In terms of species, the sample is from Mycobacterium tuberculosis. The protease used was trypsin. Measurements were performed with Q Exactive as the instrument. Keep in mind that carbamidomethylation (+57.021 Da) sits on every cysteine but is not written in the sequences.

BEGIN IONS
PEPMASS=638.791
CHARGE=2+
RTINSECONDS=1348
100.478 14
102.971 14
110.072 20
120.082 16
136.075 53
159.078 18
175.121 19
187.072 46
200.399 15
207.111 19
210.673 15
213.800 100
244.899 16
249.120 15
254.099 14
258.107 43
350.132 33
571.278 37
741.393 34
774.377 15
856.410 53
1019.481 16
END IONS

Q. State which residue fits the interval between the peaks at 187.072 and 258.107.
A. Observed difference: 71.035. Matching residue: alanine (A). Residue mass: 71.037.

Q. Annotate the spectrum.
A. 175.121: y1 +R; 571.278: y4 +HQM; 741.393: y6 +AV; 856.410: y7 +D; 1019.481: y8 +Y; 187.072: b2 +AD; 258.107: b3 +A; 159.078: a2; 110.072: imm(H); 136.075: imm(Y)

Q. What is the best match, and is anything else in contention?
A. ADAYDAVHQMR
Conf.: 99%

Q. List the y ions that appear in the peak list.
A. y1, y4, y6, y7 and y8.